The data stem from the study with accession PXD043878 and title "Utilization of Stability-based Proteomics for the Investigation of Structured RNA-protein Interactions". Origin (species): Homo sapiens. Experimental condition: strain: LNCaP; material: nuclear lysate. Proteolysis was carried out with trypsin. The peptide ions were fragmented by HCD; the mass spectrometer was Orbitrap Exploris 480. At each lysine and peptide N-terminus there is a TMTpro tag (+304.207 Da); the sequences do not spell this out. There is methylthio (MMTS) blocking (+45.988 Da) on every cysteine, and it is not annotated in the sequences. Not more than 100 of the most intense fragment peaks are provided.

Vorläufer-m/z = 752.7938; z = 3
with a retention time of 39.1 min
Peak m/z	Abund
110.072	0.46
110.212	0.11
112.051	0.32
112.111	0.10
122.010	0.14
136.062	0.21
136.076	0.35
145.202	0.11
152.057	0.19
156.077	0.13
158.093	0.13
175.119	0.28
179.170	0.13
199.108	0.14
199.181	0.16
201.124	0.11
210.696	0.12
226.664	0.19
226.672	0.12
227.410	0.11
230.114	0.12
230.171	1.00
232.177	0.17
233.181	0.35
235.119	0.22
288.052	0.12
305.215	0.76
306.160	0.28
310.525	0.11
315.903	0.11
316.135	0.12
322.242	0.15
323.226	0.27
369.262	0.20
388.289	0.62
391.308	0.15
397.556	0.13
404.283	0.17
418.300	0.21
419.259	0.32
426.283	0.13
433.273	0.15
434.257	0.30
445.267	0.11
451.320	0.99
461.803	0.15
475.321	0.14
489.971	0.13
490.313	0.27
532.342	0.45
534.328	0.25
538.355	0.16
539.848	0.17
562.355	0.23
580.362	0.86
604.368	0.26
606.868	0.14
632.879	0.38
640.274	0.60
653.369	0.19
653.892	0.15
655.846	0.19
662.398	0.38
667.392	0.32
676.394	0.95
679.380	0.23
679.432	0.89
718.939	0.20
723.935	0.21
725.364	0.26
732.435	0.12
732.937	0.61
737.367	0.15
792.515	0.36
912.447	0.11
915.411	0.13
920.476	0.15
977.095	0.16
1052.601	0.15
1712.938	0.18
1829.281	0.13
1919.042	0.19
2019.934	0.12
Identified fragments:
- 451.320: y1 +K
- 580.362: y2 +E
- 679.432: y3 +V
- 792.515: y4 +I
- 369.262: b1^2 +K
- 426.283: b2^2 +N
- 461.803: b3^2 +A
- 490.313: b4^2 +G
- 539.848: b5^2 +V
- 604.368: b6^2 +E
- 632.879: b7^2 +G
- 676.394: b8^2 +S
- 732.937: b9^2 +L
- 562.355: y2-H2O
- 667.392: b8-H2O^2
- 723.935: b9-H2O^2
- 305.215: tag ion
Interpretation: KNAGVEGSLIVEK 99%
Mods: only the fixed ones; Chemical formula: C82[13C]21H177N19[15N]6O29; Monoisotopic mass: 2255.3671 Da; Explained intensity: 36%; Protein match: 60 kDa heat shock protein, mitochondrial (HSPD1, P10809); Residues: 481-493; Organism: Homo sapiens; Precursor neutral mass: 2255.360 Da; Cleavage: one end was not made by the enzyme; Order not shown by the fragments: none